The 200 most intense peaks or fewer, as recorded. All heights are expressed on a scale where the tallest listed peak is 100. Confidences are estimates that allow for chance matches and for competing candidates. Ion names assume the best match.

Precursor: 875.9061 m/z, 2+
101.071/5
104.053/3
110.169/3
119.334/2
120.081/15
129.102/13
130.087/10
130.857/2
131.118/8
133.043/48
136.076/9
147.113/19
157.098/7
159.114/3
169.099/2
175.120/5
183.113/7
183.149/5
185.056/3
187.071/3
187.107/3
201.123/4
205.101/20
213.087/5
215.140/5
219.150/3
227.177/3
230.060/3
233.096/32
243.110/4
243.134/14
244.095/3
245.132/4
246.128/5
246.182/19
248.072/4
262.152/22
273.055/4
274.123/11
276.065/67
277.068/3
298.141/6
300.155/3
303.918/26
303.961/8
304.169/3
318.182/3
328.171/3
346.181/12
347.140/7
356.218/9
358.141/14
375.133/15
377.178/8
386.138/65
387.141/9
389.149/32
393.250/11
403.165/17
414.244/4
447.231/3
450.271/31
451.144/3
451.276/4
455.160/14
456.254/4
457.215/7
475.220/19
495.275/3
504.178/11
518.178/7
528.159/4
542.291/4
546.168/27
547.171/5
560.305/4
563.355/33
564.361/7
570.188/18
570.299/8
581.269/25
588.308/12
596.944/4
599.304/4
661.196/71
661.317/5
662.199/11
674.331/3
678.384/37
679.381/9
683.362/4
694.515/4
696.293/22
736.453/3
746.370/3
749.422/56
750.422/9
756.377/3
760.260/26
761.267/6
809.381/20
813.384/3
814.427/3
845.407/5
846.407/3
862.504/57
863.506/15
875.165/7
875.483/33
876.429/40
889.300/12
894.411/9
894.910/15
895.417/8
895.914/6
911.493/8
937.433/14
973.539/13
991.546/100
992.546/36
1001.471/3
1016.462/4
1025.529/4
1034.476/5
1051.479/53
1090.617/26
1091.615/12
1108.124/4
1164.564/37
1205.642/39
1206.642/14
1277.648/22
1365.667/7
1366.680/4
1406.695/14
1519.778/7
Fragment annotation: [(147.113, "y1 +K"), (246.182, "y2 +V"), (393.250, "y3 +F"), (450.271, "y4 +G"), (563.355, "y5 +L"), (678.384, "y6 +D"), (749.422, "y7 +A"), (862.504, "y8 +L"), (991.546, "y9 +E"), (1090.617, "y10 +V"), (1205.642, "y11 +D"), (1365.667, "y12 +C(cam)"), (273.055, "b2 +C(pyrocam)E"), (386.138, "b3 +L"), (546.168, "b4 +C(cam)"), (661.196, "b5 +D"), (760.260, "b6 +V"), (889.300, "b7 +E"), (129.102, "y1-H2O"), (130.087, "y1-NH3"), (973.539, "y9-H2O"), (674.331, "y12-H2O++"), (528.159, "b4-H2O"), (358.141, "a3"), (187.071, "internal-AD"), (215.140, "internal-EL-CO"), (243.134, "internal-EL"), (246.128, "internal-LC(cam)-CO"), (248.072, "internal-C(cam)D-CO"), (274.123, "internal-LC(cam)"), (276.065, "internal-C(cam)D"), (300.155, "internal-LAD"), (318.182, "internal-LGF"), (375.133, "internal-C(cam)DV"), (389.149, "internal-LC(cam)D"), (403.165, "internal-ELC(cam)"), (504.178, "internal-C(cam)DVE"), (120.081, "imm F"), (133.043, "imm C(cam)"), (277.068, "internal-C(cam)D isotope"), (387.141, "b3 isotope"), (451.276, "y4 isotope"), (547.171, "b4 isotope"), (564.361, "y5 isotope"), (662.199, "b5 isotope"), (679.381, "y6 isotope"), (750.422, "y7 isotope"), (761.267, "b6 isotope"), (863.506, "y8 isotope"), (992.546, "y9 isotope"), (1091.615, "y10 isotope"), (1206.642, "y11 isotope"), (1366.680, "y12 isotope")]
Putative peptide: C(pyrocam)ELC(cam)DVELADLGFVK
Confidence in the match: 0.75

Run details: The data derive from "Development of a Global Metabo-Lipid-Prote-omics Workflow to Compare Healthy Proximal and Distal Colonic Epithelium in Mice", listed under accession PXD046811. The origin of the sample is Mus musculus. Digest: trypsin. The peptide ions were fragmented by HCD; the mass spectrometer was Q Exactive HF-X.